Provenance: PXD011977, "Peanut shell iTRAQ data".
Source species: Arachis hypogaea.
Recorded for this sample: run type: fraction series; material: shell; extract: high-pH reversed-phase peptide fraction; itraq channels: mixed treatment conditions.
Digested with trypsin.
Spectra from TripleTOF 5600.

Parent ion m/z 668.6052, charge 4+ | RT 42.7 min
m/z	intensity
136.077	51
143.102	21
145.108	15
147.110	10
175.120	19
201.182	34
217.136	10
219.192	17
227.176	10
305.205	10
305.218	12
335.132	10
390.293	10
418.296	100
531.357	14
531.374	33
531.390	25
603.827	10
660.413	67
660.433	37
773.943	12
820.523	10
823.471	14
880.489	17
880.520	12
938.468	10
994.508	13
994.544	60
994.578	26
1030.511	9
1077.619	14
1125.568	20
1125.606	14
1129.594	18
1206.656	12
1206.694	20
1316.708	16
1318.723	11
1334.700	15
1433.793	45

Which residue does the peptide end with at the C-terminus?
R = arginine.

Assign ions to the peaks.
175.120 is y1 | 820.523 is y4 | 1077.619 is y6 | 1206.656 is y7 | 603.827 is y7++ | 1334.700 is y8 | 1433.793 is y9 | 773.943 is y10++ | 418.296 is b1 | 531.374 is b2 | 660.433 is b3 | 823.471 is b4 | 880.520 is b5 | 994.544 is b6 | 1125.606 is b7 | 1316.708 is y8-H2O | 390.293 is a1 | 335.132 is internal YGN | 136.077 is immonium Y

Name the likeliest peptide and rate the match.
(+304.21)-LLEYGNMLVQEQENVK(+304.21)R, firm

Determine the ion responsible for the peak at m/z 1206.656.
Peak at m/z 1206.656, assigned y7: the last 7 residues (EQENVKR), charge 1+.

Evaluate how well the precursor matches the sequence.
The calculated m/z equals 668.6229; accordingly, the error equals -26.5 ppm.